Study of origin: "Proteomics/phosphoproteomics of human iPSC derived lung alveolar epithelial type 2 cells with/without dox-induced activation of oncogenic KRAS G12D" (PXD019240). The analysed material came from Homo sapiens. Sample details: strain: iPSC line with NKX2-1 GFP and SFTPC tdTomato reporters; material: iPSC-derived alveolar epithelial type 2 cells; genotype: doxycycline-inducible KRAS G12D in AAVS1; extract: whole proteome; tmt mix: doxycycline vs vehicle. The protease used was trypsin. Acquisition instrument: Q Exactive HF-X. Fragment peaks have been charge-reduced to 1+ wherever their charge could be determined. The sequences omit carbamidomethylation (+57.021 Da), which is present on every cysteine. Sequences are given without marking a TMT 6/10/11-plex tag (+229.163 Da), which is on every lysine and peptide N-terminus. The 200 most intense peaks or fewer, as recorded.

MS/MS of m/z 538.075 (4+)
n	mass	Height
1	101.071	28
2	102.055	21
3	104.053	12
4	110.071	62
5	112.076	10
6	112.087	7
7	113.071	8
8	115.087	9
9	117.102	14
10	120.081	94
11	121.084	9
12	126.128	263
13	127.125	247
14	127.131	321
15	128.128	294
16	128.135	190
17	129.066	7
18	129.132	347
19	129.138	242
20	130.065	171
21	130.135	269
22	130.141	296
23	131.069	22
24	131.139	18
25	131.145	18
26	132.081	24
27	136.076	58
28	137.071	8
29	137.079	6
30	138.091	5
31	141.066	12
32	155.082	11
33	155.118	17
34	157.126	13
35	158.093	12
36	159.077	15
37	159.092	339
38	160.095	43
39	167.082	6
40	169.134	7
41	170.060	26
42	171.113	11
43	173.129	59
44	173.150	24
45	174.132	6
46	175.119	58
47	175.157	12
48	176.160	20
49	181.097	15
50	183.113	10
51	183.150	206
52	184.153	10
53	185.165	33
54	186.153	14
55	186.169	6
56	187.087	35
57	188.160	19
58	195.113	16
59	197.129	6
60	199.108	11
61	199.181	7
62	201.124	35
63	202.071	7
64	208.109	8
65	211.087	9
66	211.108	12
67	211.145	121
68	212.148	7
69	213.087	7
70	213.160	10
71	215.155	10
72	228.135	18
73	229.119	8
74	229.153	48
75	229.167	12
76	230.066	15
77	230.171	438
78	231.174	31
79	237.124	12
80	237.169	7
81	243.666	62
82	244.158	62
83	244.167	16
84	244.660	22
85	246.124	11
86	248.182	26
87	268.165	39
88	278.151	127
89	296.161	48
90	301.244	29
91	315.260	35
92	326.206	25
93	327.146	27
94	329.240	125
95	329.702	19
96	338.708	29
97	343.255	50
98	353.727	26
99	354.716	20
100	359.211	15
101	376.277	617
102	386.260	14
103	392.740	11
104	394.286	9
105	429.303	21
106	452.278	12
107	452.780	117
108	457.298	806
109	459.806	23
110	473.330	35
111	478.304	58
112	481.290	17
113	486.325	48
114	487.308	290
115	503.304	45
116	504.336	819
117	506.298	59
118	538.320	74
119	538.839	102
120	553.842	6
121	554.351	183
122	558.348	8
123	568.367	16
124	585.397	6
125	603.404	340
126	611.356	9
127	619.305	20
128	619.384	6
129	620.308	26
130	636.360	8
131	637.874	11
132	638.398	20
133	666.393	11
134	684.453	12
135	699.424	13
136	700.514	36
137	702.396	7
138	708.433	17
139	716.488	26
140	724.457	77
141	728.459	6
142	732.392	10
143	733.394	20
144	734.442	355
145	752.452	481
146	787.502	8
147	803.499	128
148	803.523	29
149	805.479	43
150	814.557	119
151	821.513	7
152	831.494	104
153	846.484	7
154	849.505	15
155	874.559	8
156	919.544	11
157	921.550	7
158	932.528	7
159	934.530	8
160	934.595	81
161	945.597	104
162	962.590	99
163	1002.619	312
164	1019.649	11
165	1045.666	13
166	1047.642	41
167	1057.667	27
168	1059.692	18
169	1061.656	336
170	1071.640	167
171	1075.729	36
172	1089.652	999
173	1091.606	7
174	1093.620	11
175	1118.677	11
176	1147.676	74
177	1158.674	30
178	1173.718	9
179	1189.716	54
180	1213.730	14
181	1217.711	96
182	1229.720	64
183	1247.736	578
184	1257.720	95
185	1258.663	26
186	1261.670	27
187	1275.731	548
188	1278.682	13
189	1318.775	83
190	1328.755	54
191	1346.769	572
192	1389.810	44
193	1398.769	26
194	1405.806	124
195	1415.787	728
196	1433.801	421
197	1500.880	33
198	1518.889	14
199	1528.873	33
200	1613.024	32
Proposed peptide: IKNMGSWASLVQK (confident, 99%)
Formula: C89[13C]12H168N21[15N]3O24S; Monoisotopic mass: 2148.2698 Da; Intensity explained: 66%; Bonds covered: 12 of 12; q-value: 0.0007; Source protein: Bromodomain-containing protein 4 (BRD4, O60885); Order not shown by the fragments: none
Fragment matches: 101.071 [imm. Q], 104.053 [imm. M], 126.128 [reporter], 127.125 [reporter], 127.131 [reporter], 128.128 [reporter], 128.135 [reporter], 129.132 [reporter], 129.138 [reporter], 130.135 [reporter], 130.141 [reporter], 131.139 [reporter], 131.145 [reporter], 141.066 [int(AS-H2O)], 159.077 [int(AS)], 159.092 [imm. W], 160.095 [imm. W+i], 173.129 [int(SL-CO)], 174.132 [int(SL-CO)+i], 183.113 [int(SL-H2O)], 185.165 [int(LV-CO)], 186.169 [int(LV-CO)+i], 201.124 [int(SL)], 213.160 [int(LV)], 228.135 [int(VQ)], 230.171 [intact tag], 231.174 [intact tag+i], 244.158 [y2-NH3²⁺], 244.660 [y2-NH3²⁺+i], 315.260 [a1], 343.255 [b1], 376.277 [y1], 486.325 [y2-H2O], 487.308 [y2-NH3], 504.336 [y2], 585.397 [y3-H2O], 603.404 [y3], 700.514 [b2], 716.488 [y4], 803.523 [y5], 814.557 [b3], 874.559 [y6], 945.597 [b4], 1002.619 [b5], 1061.656 [a6], 1071.640 [b6-H2O], 1089.652 [b6], 1147.676 [y8], 1247.736 [a7], 1257.720 [b7-H2O], 1275.731 [b7], 1318.775 [a8], 1328.755 [b8-H2O], 1346.769 [b8], 1405.806 [a9], 1415.787 [b9-H2O], 1433.801 [b9], 1528.873 [b10-H2O]